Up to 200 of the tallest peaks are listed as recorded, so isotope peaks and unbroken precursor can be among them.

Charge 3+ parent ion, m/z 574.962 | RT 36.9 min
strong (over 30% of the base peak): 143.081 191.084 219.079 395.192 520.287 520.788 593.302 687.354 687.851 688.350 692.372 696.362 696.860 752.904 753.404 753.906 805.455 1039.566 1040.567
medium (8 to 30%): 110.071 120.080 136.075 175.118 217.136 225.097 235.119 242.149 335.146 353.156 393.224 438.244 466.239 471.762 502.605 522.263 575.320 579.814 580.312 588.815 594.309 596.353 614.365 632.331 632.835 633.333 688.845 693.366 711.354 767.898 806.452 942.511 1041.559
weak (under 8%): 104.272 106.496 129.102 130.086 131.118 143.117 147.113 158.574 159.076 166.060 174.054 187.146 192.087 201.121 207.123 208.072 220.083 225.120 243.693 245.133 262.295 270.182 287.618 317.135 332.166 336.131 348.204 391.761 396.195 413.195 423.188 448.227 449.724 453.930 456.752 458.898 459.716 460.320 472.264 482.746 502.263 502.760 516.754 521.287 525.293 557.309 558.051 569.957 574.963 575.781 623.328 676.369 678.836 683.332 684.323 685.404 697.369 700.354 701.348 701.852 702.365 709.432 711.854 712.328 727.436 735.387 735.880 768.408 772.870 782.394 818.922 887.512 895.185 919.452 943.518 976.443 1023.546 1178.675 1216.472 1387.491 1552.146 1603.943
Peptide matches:
- SMIQSHPHLVAEAFR | 99%
Theoretical neutral mass: 1721.8672 Da; Matched intensity: 71%; Cleavages seen: 13 of 14
Peak assignments:
110.07  immonium H
120.08  immonium F
175.12  y1
191.08  a2
192.09  a2 isotope
207.12  internal HP-CO
217.14  internal MI-CO
219.08  b2
220.08  b2 isotope
225.10  internal SH
235.12  internal HP
242.15  internal IQ
245.13  internal MI
332.17  b3
335.15  internal QSH-H2O
348.20  internal PHL
353.16  internal QSH
393.22  y3
459.72  b8++
466.24  internal IQSH
471.76  y8++
472.26  y8++ isotope
520.29  y9++
520.79  y9++ isotope
521.29  y9++ 2nd isotope
522.26  y4
574.96  p+++
579.81  y10-H2O++
580.31  y10-H2O++ isotope
588.82  y10++
593.30  y5
594.31  y5 isotope
623.33  y11-H2O++
632.33  y11++
632.84  y11++ isotope
633.33  y11++ 2nd isotope
687.35  y12-H2O++
687.85  y12-NH3++
688.35  y12-NH3++ isotope
692.37  y6
696.36  y12++
696.86  y12++ isotope
701.35  b13++
701.85  b13++ isotope
752.90  y13++
753.40  y13++ isotope
753.91  y13++ 2nd isotope
805.46  y7
806.45  y7 isotope
942.51  y8
943.52  y8 isotope
1039.57  y9
1040.57  y9 isotope

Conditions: Sample conditions: run type: standard. The fragmentation method was HCD. Sample: chemically synthesised peptides.